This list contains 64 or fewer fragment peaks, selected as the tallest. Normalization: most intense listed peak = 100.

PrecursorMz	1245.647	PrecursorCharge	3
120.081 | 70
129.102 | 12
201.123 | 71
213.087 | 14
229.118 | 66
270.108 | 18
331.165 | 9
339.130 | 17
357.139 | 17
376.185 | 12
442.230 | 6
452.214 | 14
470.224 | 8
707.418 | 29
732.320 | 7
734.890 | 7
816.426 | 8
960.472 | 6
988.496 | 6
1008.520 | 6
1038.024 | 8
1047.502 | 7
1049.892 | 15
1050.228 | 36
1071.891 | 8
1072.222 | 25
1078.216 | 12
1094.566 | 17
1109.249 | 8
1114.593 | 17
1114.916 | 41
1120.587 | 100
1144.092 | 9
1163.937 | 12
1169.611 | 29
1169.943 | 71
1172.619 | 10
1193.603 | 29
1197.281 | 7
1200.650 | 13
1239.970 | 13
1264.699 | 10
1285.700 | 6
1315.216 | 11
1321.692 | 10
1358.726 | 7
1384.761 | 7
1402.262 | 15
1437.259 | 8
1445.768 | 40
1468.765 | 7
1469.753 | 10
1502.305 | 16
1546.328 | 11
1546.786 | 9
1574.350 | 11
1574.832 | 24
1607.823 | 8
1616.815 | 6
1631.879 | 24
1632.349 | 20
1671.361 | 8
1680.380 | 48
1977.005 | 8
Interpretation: DLFPDGSISSSTKLVLVNMVYFKGQWDREFKK, 0.99
Organism: Homo sapiens
Observed mass: 3733.919 Da
Residues whose order the peaks leave open: D1-L2, G6-S7, N18-V20, G24-Q25, W26-D27, R28-K32
Assigned peaks: 120.081 (F immonium); 129.102 (y1-H2O); 201.123 (a2); 213.087 (internal PD); 229.118 (b2); 270.108 (internal PDG); 357.139 (internal PDGS); 376.185 (b3); 470.224 (internal PDGSI); 707.418 (y5); 732.320 (b7); 734.890 (y11^2+); 816.426 (y12^2+); 988.496 (y15^2+); 1008.520 (y7); 1038.024 (y16^2+); 1094.566 (y17^2+); 1120.587 (y29^3+); 1144.092 (y18^2+); 1169.611 (y30^3+); 1169.943 (y30^3+ 13C); 1193.603 (y9); 1200.650 (y19^2+); 1239.970 (p-NH3^3+); 1264.699 (y20^2+); 1315.216 (y21^2+); 1321.692 (y10); 1358.726 (y22^2+); 1402.262 (y23^2+); 1437.259 (y24-NH3^2+); 1445.768 (y24^2+); 1468.765 (y11); 1502.305 (y25^2+); 1574.350 (y27^2+); 1631.879 (y28^2+); 1671.361 (y29-H2O^2+); 1680.380 (y29^2+)

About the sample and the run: This one is from Homo sapiens. The protease used was trypsin. Fragmentation technique: HCD.